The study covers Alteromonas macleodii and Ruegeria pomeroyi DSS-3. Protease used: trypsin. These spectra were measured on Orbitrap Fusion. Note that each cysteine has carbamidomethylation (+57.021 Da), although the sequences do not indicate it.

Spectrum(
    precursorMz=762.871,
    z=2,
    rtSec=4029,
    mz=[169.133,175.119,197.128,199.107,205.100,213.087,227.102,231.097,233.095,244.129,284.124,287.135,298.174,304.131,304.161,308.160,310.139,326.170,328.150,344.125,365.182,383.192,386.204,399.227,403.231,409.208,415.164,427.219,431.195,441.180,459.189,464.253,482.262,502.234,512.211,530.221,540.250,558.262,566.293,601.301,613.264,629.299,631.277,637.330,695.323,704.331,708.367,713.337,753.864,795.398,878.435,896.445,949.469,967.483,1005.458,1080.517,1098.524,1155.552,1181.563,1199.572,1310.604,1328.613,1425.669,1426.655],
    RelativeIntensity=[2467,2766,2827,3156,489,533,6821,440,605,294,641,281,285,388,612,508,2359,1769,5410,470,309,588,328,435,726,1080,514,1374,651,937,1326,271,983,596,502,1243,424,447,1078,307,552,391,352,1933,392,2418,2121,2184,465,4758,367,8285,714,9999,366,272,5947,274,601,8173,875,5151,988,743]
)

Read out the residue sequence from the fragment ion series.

Precursor m/z = 762.871, charge = 2+, neutral mass = 1523.727 Da.

Start at 19.018 (water plus a proton) and follow the y series from the C-terminus:
y1 175.119: +156.101 = R
y2 304.161: +129.042 = E
y3 403.231: +99.070 = V
y4 566.293: +163.062 = Y
y5 637.330: +71.037 = A
y6 708.367: +71.037 = A
y7 795.398: +87.031 = S
y8 896.445: +101.047 = T
y9 967.483: +71.038 = A
y10 1098.524: +131.041 = M
y11 1199.572: +101.048 = T
y12 1328.613: +129.041 = E
y13 1425.669: +97.056 = P
Difference between MH+ and the last y ion: 99.07 = V

b ladder, starting at 1.007 for a proton, read from the N-terminus:
b2 197.128: +196.121 = perhaps P + V (order unknown)
b3 326.170: +129.042 = E
b4 427.219: +101.049 = T
b5 558.262: +131.043 = M
b6 629.299: +71.037 = A

The matched peptide is VPETMATSAAYVER, calculated mass 1523.729 Da.

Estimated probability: 99%
What each peak is:
175.119 → y1
304.161 → y2
403.231 → y3
566.293 → y4
637.330 → y5
708.367 → y6
795.398 → y7
896.445 → y8
967.483 → y9
1098.524 → y10
1199.572 → y11
1328.613 → y12
1425.669 → y13
713.337 → y13++
197.128 → b2
326.170 → b3
427.219 → b4
558.262 → b5
629.299 → b6
287.135 → y2-NH3
386.204 → y3-NH3
878.435 → y8-H2O
949.469 → y9-H2O
1080.517 → y10-H2O
1181.563 → y11-H2O
1310.604 → y12-H2O
704.331 → y13-H2O++
308.160 → b3-H2O
409.208 → b4-H2O
540.250 → b5-H2O
169.133 → a2
298.174 → a3
601.301 → a6
753.864 → precursor-H2O++
199.107 → int PE-CO
205.100 → int TM-CO
213.087 → int ET-H2O
227.102 → int PE
231.097 → int ET
233.095 → int TM
304.131 → int TMA
310.139 → int PET-H2O
328.150 → int PET
459.189 → int PETM
631.277 → int PETMAT